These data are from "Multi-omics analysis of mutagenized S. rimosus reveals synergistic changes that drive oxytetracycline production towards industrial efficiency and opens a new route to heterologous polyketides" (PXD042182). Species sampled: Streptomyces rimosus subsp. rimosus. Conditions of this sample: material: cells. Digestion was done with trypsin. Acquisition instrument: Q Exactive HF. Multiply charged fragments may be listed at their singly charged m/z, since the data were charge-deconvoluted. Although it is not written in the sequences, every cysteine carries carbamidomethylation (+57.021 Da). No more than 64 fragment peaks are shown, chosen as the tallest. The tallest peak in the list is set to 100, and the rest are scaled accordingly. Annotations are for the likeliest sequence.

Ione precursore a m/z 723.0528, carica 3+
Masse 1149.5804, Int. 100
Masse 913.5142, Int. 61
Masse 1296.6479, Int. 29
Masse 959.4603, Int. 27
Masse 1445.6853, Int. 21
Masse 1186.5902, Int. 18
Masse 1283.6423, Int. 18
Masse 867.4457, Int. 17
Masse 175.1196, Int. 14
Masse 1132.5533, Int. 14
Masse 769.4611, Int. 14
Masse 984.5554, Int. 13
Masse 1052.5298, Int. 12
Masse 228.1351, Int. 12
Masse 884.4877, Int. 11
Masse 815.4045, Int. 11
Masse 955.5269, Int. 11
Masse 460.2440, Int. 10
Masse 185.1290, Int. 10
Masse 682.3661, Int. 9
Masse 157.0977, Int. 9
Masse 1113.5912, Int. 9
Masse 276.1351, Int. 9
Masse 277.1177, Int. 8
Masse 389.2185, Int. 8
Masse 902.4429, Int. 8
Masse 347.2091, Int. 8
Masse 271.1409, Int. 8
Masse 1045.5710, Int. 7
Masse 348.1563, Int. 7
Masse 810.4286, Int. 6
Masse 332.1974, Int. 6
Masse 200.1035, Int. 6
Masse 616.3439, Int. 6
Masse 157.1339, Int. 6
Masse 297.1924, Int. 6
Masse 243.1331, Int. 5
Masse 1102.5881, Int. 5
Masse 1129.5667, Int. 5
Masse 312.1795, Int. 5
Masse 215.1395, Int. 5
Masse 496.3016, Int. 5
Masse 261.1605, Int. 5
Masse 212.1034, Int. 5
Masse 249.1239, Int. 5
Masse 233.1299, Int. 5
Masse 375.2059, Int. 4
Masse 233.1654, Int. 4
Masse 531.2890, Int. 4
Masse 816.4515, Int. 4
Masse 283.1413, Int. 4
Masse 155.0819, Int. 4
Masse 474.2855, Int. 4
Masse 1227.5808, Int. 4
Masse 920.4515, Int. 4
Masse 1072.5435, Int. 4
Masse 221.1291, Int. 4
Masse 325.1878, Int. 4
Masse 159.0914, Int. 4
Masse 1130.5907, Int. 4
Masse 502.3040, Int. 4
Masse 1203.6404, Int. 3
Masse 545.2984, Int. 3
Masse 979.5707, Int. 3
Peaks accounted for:
175.12 y1
312.18 y2
496.30 y4
682.37 y6
810.43 y7
867.45 y8
1052.53 y10
1149.58 y11
1296.65 y12
157.10 b2
228.14 b3
375.21 b4
1132.55 y11-NH3
347.21 a4
271.14 int. AAQ
276.14 int. GAF
283.14 int. PGQ
332.20 int. AFI
389.22 int. GAFI
Best match: VGAFILAAQFPGQGQGEALHR
Confidence: very strong, 99%
Mods: none
Elemental formula: C98H151N29O27
Monoisotopic mass: 2166.1334 Da
Error: +1.5 ppm
Bond coverage: 12 of 20
Species: Streptomyces rimosus
Observed mass: 2166.137 Da